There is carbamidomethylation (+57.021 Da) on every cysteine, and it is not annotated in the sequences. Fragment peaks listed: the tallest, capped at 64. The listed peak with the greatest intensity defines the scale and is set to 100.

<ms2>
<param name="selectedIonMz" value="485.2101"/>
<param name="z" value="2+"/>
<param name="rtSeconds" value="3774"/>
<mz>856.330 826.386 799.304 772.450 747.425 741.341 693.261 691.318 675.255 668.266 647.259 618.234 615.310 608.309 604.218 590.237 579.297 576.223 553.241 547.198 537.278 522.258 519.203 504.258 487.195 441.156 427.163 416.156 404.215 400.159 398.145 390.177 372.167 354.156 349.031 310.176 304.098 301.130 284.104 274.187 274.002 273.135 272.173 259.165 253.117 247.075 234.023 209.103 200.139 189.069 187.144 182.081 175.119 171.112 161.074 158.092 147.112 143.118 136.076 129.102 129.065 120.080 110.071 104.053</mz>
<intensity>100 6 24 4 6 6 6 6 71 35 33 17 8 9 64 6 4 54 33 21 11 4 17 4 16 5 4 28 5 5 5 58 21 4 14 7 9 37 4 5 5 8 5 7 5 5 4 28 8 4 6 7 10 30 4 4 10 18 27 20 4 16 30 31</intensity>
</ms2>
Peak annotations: 182.081 y1, 253.117 y2, 390.177 y3, 553.241 y4, 668.266 y5, 799.304 y6, 400.159 y6++, 856.330 y7, 171.112 b2, 372.167 y3-H2O, 143.118 a2, 304.098 internal GMD, 416.156 internal DYH, 487.195 internal DYHA, 547.198 internal MDYH, 104.053 Imm-M, 110.071 Imm-H, 136.076 Imm-Y
Sequence: LGMDYHAY (0.99)
Modifications: none; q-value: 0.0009; Protein: Tektin (g.24846, A0A1B6GLH9); Residues: 404-411; Order taken from the database: none

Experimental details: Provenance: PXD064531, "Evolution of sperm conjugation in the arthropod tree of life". Sample conditions: organism: Cuerna striata; material: spermatostyles (pooled from several males); extract: SDS-PAGE gel slice, in-gel tryptic digest; fraction: gel slice 3. The enzyme used for digestion was trypsin. The instrument was Orbitrap Fusion Lumos.